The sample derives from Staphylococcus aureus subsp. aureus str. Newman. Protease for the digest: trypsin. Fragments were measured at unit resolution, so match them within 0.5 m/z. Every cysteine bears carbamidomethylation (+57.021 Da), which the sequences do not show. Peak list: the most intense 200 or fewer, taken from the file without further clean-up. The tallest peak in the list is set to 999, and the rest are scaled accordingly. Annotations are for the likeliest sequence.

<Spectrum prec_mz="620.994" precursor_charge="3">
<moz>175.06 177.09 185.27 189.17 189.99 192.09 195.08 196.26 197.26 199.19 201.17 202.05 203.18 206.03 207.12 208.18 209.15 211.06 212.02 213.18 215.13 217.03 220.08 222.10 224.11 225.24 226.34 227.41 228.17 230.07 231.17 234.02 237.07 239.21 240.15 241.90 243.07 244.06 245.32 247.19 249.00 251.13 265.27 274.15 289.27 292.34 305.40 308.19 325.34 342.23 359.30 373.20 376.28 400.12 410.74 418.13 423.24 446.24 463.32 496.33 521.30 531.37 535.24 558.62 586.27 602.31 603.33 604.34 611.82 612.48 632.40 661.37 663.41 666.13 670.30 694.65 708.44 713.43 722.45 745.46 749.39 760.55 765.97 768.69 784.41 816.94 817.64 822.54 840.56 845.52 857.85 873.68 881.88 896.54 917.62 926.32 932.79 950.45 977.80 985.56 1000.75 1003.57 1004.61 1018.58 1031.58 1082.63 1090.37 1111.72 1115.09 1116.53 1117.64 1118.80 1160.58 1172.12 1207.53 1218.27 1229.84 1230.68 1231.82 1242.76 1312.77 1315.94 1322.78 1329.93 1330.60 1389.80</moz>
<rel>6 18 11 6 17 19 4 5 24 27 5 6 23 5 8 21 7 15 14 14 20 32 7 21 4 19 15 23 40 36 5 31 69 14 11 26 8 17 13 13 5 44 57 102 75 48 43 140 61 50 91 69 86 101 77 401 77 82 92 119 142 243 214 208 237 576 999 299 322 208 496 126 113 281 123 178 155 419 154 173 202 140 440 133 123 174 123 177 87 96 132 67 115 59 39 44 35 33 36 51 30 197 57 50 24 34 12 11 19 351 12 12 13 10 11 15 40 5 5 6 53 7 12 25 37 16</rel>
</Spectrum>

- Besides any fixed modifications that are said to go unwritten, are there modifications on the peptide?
  No, nothing to report.

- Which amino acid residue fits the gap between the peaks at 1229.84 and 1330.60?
  The peaks are 100.76 apart, matching threonine (T) with residue mass 101.05.

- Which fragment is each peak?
  289.27 is y2, 418.13 is y3, 531.37 is y4, 632.40 is y5, 745.46 is y6, 670.30 is b7, 817.64 is b8, 1003.57 is b10, 1116.53 is b11, 558.62 is b11²⁺, 1229.84 is b12, 1330.60 is b13, 666.13 is b13²⁺, 722.45 is b14²⁺, 840.56 is y7-H2O, 708.44 is y12-H2O²⁺, 765.97 is y13-H2O²⁺, 822.54 is y14-H2O²⁺, 985.56 is b10-H2O, 1312.77 is b13-H2O, 713.43 is b14-H2O²⁺, 1004.61 is b10+i, 1117.64 is b11+i, 1230.68 is b12+i

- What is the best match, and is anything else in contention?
  #1 GAALDELFDAILTLENR (confidence 99%)

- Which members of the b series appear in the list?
  b7, b8, b10, b11, b12, b13 and b14.